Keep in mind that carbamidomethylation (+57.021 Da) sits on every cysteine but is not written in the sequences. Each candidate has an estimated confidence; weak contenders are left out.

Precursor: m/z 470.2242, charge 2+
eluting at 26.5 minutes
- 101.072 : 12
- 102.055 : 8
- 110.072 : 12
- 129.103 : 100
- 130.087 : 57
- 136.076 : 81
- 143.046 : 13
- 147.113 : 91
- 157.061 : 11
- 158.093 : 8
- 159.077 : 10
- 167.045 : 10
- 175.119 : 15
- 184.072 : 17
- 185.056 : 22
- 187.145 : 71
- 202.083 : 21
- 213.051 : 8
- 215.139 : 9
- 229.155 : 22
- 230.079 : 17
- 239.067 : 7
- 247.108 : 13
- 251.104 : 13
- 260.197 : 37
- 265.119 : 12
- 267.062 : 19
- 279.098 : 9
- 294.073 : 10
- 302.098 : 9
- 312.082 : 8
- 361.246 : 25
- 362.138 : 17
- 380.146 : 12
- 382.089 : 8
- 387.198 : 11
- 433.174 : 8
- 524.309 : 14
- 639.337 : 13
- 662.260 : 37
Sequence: NDADYTLK
Confidence: 99%
Elemental formula: C40H62N10O16
Share of listed intensity explained: 70%
Precursor neutral mass: 938.434 Da
Annotated peaks:
y1-H2O	129.10
y1-NH3	130.09
immonium Y	136.08
y1	147.11
internal TL-CO	187.15
a2	202.08
b2-NH3	213.05
internal TL	215.14
b2	230.08
internal YT-H2O	247.11
internal DY-CO	251.10
y2	260.20
internal YT	265.12
internal DY	279.10
internal DAD	302.10
y3	361.25
internal DYT-H2O	362.14
internal DYT	380.15
y4	524.31
y5	639.34

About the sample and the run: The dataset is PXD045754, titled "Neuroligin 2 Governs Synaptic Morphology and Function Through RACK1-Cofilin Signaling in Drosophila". Species of origin: Drosophila melanogaster. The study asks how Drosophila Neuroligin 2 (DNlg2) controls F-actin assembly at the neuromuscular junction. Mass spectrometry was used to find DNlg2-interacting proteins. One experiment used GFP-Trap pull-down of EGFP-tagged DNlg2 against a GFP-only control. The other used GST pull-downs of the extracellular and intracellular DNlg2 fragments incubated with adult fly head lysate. Sample conditions: extract: affinity pull-down. Peptides were generated by digestion with trypsin. Spectra were recorded on Q Exactive using HCD fragmentation.